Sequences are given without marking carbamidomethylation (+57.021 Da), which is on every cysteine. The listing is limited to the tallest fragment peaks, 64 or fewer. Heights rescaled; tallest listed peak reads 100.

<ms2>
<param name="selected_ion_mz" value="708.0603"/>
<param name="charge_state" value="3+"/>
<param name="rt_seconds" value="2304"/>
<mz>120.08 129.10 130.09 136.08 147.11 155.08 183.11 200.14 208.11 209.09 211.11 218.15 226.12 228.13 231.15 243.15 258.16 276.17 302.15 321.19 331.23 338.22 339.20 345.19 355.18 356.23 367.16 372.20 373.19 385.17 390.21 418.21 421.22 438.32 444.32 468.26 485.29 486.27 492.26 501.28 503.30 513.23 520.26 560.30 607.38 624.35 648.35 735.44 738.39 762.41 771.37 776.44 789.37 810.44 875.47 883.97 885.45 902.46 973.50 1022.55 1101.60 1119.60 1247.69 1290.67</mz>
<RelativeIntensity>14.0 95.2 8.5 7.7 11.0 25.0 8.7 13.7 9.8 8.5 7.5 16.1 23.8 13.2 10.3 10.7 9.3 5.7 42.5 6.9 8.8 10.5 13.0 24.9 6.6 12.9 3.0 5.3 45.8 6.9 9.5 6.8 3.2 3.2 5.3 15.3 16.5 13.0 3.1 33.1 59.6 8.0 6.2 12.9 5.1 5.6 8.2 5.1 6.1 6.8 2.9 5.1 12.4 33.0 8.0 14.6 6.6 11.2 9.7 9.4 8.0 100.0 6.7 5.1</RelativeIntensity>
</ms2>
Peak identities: 120.08 imm(F); 129.10 y1-H2O; 130.09 y1-NH3; 136.08 imm(Y); 147.11 y1; 155.08 PG internal; 200.14 a2; 211.11 b2-NH3; 218.15 y2; 228.13 b2; 243.15 b4-H2O²⁺; 276.17 KF internal; 302.15 FPG internal; 331.23 y3; 338.22 b3-H2O; 339.20 b3-NH3; 356.23 b3; 373.19 PGFA internal; 385.17 PGTE internal; 390.21 NKF internal; 444.32 y4; 485.29 b4-H2O; 486.27 b4-NH3; 501.28 PGFAK internal; 503.30 b4; 513.23 PGTEQ internal; 560.30 y10²⁺; 607.38 y5; 624.35 y11²⁺; 735.44 y6; 810.44 y15²⁺; 875.47 b8; 883.97 y16²⁺; 1022.55 y9; 1101.60 y10-H2O; 1119.60 y10; 1247.69 y11
Potential peptides:
- LNKFPGFAKPGTEQYLLAK (confident)
Modifications: none; Elemental formula: C101H156N24O26; Share of listed intensity explained: 76%; Stretches of unproven order: L1-N2, P5-A8, G11-E13

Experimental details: The sample originates from Homo sapiens. The fragments were produced by HCD.